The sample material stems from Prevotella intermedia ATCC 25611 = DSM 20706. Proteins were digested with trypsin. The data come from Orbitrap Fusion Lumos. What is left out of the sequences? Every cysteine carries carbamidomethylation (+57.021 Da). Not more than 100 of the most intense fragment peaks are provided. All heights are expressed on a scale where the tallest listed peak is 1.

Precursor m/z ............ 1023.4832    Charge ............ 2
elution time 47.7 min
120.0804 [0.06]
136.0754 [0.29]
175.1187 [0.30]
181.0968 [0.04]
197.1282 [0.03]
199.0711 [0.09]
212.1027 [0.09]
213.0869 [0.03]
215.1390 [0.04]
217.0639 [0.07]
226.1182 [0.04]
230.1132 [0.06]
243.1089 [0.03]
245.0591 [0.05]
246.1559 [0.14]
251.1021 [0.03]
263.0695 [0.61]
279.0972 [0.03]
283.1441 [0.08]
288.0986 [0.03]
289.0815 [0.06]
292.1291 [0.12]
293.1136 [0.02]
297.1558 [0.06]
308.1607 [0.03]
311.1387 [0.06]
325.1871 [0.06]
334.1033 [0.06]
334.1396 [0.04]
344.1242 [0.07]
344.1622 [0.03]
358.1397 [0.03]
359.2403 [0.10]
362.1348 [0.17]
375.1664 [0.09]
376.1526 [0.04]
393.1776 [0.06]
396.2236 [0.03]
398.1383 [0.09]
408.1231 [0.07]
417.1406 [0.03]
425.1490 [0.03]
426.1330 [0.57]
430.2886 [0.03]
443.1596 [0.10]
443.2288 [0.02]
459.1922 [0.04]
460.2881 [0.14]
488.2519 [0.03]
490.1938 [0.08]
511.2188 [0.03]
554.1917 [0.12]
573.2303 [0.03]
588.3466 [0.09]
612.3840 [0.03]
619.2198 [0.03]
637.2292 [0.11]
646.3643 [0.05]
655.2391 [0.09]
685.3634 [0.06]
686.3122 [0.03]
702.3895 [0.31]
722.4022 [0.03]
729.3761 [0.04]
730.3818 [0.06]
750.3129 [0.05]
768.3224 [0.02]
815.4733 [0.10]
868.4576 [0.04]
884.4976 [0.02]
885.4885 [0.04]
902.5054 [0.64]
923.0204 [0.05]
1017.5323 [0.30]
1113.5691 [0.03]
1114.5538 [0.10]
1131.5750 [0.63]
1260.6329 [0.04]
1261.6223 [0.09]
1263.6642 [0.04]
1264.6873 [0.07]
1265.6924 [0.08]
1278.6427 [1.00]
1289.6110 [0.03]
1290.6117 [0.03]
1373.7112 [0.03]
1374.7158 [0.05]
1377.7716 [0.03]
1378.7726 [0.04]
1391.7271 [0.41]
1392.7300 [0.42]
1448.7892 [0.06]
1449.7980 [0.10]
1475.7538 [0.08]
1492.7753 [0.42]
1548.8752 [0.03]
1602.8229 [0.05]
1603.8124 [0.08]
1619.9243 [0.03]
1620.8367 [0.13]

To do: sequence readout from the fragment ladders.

The precursor has m/z 1023.4832 and charge 2+, which gives a neutral mass of 2044.952 Da.

Start at 19.018 (water plus a proton) and follow the y series from the C-terminus:
y1 175.1187: +156.1009 = R
y2 246.1559: +71.0372 = A
y3 359.2403: +113.0844 = L/I
y4 460.2881: +101.0478 = T
y5 588.3466: +128.0585 = Q
y6 702.3895: +114.0429 = N
y7 815.4733: +113.0838 = L/I
y8 902.5054: +87.0321 = S
y9 1017.5323: +115.0269 = D
y10 1131.5750: +114.0427 = N
y11 1278.6427: +147.0677 = F
y12 1391.7271: +113.0844 = L/I
y13 1492.7753: +101.0482 = T
y14 1620.8367: +128.0614 = Q
Last y ion to whole peptide (MH+): 425.12 = unidentified residues

Start at 1.007 (a proton) and follow the b series from the N-terminus:
b2 263.0695: +262.0622 = possibly D + M(+15.99), or M + M
b3 426.1330: +163.0635 = Y
b4 554.1917: +128.0587 = Q
b5 655.2391: +101.0474 = T
b6 768.3224: +113.0833 = L/I

Combined: [gap 262.0622]YQTLFNDSLNQTLAR. These steps give only the mass of each gap. Any L could be I.

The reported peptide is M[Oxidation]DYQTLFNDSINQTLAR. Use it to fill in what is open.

Gap 262.0622 -> M[Oxidation]D (262.062)
The whole peptide comes to 2044.952 Da, against 2044.952 measured.

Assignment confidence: very high
Ion assignments: 120.0804 (imm F) | 136.0754 (imm Y) | 175.1187 (y1) | 197.1282 (int. TL-H2O) | 199.0711 (b2-CH4SO) | 212.1027 (int. QT-H2O) | 215.1390 (int. TL) | 230.1132 (int. QT) | 243.1089 (int. NQ) | 245.0591 (b2-H2O) | 246.1559 (y2) | 251.1021 (int. DY-CO) | 263.0695 (b2) | 279.0972 (int. DY) | 292.1291 (int. YQ) | 359.2403 (y3) | 362.1348 (b3-CH4SO) | 375.1664 (int. YQT-H2O) | 393.1776 (int. YQT) | 398.1383 (a3) | 408.1231 (b3-H2O) | 426.1330 (b3) | 460.2881 (y4) | 490.1938 (b4-CH4SO) | 554.1917 (b4) | 588.3466 (y5) | 637.2292 (b5-H2O) | 655.2391 (b5) | 685.3634 (y6-NH3) | 702.3895 (y6) | 750.3129 (b6-H2O) | 768.3224 (b6) | 815.4733 (y7) | 884.4976 (y8-H2O) | 902.5054 (y8) | 1017.5323 (y9) | 1113.5691 (y10-H2O) | 1114.5538 (y10-NH3) | 1131.5750 (y10) | 1260.6329 (y11-H2O) | 1261.6223 (y11-NH3) | 1278.6427 (y11) | 1373.7112 (y12-H2O) | 1374.7158 (y12-H2O isotope) | 1391.7271 (y12) | 1392.7300 (y12 isotope) | 1475.7538 (y13-NH3) | 1492.7753 (y13) | 1602.8229 (y14-H2O) | 1603.8124 (y14-NH3) | 1620.8367 (y14)